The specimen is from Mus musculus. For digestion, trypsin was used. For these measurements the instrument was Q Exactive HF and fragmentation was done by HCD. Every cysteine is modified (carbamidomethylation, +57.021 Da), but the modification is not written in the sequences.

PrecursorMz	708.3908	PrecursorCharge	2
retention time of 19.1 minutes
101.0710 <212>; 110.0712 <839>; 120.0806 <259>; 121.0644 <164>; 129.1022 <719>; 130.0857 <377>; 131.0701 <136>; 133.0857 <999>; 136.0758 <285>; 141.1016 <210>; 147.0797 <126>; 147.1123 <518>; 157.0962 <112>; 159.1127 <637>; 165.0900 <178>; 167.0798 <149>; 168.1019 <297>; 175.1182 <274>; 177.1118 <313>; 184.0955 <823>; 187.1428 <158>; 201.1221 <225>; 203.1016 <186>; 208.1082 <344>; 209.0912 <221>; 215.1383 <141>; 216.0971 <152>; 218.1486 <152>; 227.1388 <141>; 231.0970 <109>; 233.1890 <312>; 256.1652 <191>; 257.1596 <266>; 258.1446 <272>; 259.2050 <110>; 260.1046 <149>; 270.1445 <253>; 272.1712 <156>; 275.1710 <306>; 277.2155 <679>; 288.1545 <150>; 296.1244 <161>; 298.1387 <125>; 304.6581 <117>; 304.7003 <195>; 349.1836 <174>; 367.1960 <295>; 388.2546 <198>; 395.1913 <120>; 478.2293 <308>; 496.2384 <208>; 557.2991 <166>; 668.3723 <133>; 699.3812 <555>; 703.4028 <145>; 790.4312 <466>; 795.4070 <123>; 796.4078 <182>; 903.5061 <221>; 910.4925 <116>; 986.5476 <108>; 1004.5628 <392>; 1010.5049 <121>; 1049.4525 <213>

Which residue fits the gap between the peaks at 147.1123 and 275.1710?
The gap comes to 128.0587. The residue that fits is glutamine (Q), residue mass 128.0586.

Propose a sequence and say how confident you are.
QPSVTISSK[+100.0160]IQK
Posterior probability: 0.99

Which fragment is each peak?
147.1123 (y_1), 275.1710 (y_2), 388.2546 (y_3), 703.4028 (y_5), 790.4312 (y_6), 903.5061 (y_7), 1004.5628 (y_8), 129.1022 (y_1-H2O), 130.0857 (y_1-NH3), 257.1596 (y_2-H2O), 258.1446 (y_2-NH3), 986.5476 (y_8-H2O), 208.1082 (b_2-H2O), 209.0912 (b_2-NH3), 296.1244 (b_3-NH3), 395.1913 (b_4-NH3), 496.2384 (b_5-NH3), 1010.5049 (b_9-H2O), 101.0710 (a_1), 699.3812 (prec-H2O 2+), 270.1445 (SVT-H2O internal), 288.1545 (SVT internal)